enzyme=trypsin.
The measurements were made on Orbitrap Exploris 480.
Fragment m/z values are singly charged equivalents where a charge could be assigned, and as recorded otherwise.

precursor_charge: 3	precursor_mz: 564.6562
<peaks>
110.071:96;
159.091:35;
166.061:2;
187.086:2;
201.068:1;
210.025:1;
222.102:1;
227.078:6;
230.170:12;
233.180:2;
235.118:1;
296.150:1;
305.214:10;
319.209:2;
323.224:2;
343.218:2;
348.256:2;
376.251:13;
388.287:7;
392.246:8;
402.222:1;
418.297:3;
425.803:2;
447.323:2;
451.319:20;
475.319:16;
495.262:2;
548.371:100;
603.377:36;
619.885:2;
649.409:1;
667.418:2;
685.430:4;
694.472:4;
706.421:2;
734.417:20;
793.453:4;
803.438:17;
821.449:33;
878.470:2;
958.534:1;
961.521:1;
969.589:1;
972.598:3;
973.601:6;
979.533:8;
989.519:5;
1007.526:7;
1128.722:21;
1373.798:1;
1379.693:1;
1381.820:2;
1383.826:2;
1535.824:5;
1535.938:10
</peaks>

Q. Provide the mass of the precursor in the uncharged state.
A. 1690.947 Da, the result of (m/z minus 1.00728) times 3.

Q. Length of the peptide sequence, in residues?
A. 9 residues in total.

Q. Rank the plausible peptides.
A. (+304.21)-AVQMSWHPK(+304.21) [0.99]

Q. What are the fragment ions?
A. Imm-H = 110.07, Imm-W = 159.09, int. HP = 235.12, whole tag = 305.21, y3++ = 343.22, a1 = 348.26, b1 = 376.25, a2 = 447.32, y1 = 451.32, b2 = 475.32, y2 = 548.37, b3 = 603.38, y3-H2O = 667.42, y3 = 685.43, a4 = 706.42, b4 = 734.42, a5 = 793.45, b5-H2O = 803.44, b5 = 821.45, y5 = 958.53, a6 = 979.53, b6-H2O = 989.52, b6 = 1007.53

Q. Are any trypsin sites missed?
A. There are none.

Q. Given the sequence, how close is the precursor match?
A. Theory gives m/z 564.6564; the error is then -0.4 ppm.